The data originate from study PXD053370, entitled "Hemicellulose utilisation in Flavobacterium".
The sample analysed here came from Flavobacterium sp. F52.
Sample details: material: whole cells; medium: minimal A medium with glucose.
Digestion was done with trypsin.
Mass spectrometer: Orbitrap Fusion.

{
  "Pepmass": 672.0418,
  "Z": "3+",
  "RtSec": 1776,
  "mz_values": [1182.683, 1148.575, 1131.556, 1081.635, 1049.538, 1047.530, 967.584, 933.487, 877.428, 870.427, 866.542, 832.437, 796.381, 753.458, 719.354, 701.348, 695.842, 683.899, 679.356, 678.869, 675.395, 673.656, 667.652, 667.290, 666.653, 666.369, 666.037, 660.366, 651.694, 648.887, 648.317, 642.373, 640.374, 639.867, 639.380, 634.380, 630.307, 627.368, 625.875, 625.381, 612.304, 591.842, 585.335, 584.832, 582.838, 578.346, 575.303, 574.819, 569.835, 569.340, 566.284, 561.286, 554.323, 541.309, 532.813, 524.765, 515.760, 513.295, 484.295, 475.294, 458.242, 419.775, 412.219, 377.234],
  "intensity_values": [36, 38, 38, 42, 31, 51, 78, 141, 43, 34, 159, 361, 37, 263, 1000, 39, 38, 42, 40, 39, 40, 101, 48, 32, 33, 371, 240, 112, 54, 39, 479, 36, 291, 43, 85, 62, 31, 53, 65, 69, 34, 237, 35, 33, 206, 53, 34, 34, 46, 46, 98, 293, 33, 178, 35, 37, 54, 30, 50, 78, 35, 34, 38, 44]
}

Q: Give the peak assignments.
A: 561.286 is y5, 648.317 is y6 +S, 719.354 is y7 +A, 832.437 is y8 +L, 933.487 is y9 +T, 1047.530 is y10 +N, 1148.575 is y11 +T, 541.309 is b6, 640.374 is b7 +V, 753.458 is b8 +L, 377.234 is b8(2+), 866.542 is b9 +L, 967.584 is b10 +T, 484.295 is b10(2+), 1081.635 is b11 +N, 1182.683 is b12 +T, 591.842 is b12(2+), 683.899 is b14(2+) +LA, 630.307 is y6-18, 701.348 is y7-18, 458.242 is y9-18(2+), 515.760 is y10-17(2+), 1131.556 is y11-17, 566.284 is y11-17(2+), 678.869 is y13-18(2+), 679.356 is y13-17(2+), 475.294 is b10-18(2+), 532.813 is b11-17(2+), 582.838 is b12-18(2+), 639.380 is b13-18(2+), 639.867 is b13-17(2+), 675.395 is b14-17(2+), 666.037 is prec-18(3+), 666.369 is prec-17(3+)

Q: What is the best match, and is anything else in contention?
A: AKGGQVVLLTNTLASPSTEK
Confidence: 99%

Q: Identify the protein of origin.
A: Prokaryotic molybdopterin-containing oxidoreductase family, iron-sulfur binding subunit (SAMN02927916_0284, A0ABY0L546, Flavobacterium anhuiense), residues 177 to 196 (other genes whose proteins hold it: 2).

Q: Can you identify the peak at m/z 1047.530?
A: m/z 1047.530 is labelled y10, which refers to the last 10 residues (NTLASPSTEK), charge 1+.

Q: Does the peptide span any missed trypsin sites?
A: Total missed: 1 (after K2).